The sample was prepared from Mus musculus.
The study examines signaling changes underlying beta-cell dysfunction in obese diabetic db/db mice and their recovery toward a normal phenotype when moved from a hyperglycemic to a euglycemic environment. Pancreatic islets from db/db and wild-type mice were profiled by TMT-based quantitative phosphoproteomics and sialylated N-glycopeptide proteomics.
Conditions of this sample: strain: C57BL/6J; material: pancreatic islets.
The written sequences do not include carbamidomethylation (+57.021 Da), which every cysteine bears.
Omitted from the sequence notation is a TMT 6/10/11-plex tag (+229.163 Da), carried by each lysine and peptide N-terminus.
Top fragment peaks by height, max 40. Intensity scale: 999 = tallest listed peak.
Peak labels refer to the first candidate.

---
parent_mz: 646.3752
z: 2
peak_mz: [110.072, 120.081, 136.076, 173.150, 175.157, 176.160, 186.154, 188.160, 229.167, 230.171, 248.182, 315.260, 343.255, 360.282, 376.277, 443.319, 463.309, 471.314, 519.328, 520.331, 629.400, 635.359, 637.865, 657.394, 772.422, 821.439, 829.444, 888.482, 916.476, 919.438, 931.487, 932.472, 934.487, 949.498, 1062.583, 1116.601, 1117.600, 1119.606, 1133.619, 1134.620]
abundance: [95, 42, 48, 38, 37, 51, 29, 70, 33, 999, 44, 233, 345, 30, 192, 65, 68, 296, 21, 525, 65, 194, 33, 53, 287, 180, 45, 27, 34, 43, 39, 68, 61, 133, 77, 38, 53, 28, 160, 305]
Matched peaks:
m/z 230.171: intact tag
m/z 520.331: y3
m/z 343.255: b1
m/z 471.314: b2
m/z 772.422: b4
m/z 315.260: a1
m/z 635.359: y4
m/z 376.277: y1
m/z 821.439: y5
m/z 949.498: y6
m/z 932.472: y6-17
m/z 463.309: y2
m/z 443.319: a2
m/z 629.400: a3
m/z 657.394: b3
m/z 829.444: b5
m/z 931.487: y6-18
m/z 916.476: b6
m/z 637.865: precursor-17^2+
m/z 888.482: a6
Possible identities: {"LQWN[Deamidated]GSK": "near certain"}
Molecular formula: C53[13C]8H96N12[15N]2O16 | Monoisotopic mass: 1290.7338 Da | Error: +1.6 ppm | Share of listed intensity explained: 75% | Backbone bonds with an ion: 6 of 6 | Protein: Sodium channel regulatory subunit beta-3 (Scn3b, Q8BHK2) | Residues: 92-98 | Protein's organism: Mus musculus | Order not shown by the fragments: none